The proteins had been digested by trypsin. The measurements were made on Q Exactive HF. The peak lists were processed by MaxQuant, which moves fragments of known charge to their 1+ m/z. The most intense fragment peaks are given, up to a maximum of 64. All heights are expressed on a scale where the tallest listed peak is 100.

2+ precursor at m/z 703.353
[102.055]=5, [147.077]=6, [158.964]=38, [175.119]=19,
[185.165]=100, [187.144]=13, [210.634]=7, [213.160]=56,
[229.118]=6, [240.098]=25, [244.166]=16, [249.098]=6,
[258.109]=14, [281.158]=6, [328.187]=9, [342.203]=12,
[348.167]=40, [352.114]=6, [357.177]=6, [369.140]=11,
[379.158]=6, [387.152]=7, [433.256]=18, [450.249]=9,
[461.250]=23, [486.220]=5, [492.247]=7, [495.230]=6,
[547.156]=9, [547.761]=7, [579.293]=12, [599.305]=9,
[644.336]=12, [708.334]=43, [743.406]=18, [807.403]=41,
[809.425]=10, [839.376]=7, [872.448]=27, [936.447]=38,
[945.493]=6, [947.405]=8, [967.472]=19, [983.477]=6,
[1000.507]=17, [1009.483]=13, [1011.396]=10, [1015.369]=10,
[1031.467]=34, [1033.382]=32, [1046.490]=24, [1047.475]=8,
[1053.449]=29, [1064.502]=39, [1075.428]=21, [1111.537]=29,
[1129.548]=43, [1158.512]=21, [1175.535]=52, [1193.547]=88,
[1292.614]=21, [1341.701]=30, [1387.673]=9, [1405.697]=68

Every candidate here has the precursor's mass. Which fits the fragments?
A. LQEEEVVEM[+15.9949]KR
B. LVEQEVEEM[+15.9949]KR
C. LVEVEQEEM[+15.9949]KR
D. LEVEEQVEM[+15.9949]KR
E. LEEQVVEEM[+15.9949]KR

Candidate B, LVEQEVEEM[+15.9949]KR. Series b and y, matched ions: 4 for A, 12 for B, 9 for C, 6 for D and 7 for E.

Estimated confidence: 99%
Peak identities:
ion	m/z
a2	185.165
y9	1193.547
prec	1405.697
b2	213.160
y9-H2O	1175.535
y9-CH4SO	1129.548
y5	708.334
y6	807.403
y8	1064.502
y7	936.447
y7-CH4SO	872.448
internal EQ-H2O	240.098
y8-H2O	1046.490
y10	1292.614
y1	175.119
y6-CH4SO	743.406
y8-CH4SO	1000.507
internal EQ	258.109
y4	579.293
y5-CH4SO	644.336
b3	342.203
internal EQE-H2O	369.140
b5	599.305
y3	450.249
y8-NH3	1047.475
internal EQE	387.152
internal VEQ	357.177
internal VE	229.118
immonium E	102.055
internal VEQE	486.220